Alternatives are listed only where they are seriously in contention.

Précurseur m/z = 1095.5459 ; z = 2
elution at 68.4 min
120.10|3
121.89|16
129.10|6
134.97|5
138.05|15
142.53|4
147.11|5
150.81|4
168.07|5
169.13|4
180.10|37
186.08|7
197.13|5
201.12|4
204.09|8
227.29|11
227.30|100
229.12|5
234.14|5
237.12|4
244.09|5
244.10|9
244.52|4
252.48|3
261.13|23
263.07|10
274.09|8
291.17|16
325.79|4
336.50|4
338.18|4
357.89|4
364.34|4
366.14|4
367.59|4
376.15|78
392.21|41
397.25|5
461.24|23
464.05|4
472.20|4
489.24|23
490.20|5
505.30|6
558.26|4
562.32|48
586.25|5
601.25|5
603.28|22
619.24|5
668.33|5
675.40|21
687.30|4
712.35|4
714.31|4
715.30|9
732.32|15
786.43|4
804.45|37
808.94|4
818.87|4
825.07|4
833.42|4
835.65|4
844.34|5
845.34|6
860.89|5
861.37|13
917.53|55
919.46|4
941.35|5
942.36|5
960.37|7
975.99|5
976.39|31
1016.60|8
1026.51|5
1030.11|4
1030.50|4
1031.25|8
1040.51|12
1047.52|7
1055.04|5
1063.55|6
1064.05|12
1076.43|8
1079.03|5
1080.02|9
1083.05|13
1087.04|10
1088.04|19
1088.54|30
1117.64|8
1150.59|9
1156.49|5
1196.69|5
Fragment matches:
147.11: y1 +K
234.14: y2 +S
291.17: y3 +G
392.21: y4 +T
505.30: y5 +I
562.32: y6 +G
675.40: y7 +L
804.45: y8 +E
917.53: y9 +L
1016.60: y10 +V
1117.64: y11 +T
261.13: b2 +LM[Oxidation]
376.15: b3 +D
489.24: b4 +L
603.28: b5 +N
732.32: b6 +E
861.37: b7 +E
976.39: b8 +D
129.10: y1-H2O
786.43: y8-H2O
1196.69: y12-H2O
1030.50: y19-NH3++
197.13: b2-CH4SO
586.25: b5-NH3
668.33: b6-CH4SO
714.31: b6-H2O
715.30: b6-NH3
844.34: b7-NH3
1156.49: b10-H2O
461.24: a4
1063.55: precursor-CH4SO++
1087.04: precursor-NH3++
201.12: int. TV
229.12: int. DL
244.09: int. NE
263.07: int. M[Oxidation]D
472.20: int. DLNE
490.20: int. M[Oxidation]DLN
1064.05: precursor-CH4SO++ isotope
ID: LM[Oxidation]DLNEEDPTVLELGITGSK (near certain)
Calculated mass: 2189.0773 Da
Precursor mass error: -0.0 ppm
Explained intensity: 55%
Bond coverage: 18 of 19
Protein match: Serum paraoxonase/arylesterase 1 (PON1, P27169)
Protein positions: 87-106
Species: Homo sapiens
Precursor neutral mass: 2189.077 Da
Termini: one end was not made by the enzyme

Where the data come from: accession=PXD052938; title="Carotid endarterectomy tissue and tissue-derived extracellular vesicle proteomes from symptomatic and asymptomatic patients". Derived from Homo sapiens. Proteolytic enzyme: trypsin. Instrument = Orbitrap Exploris 480; fragmentation = HCD.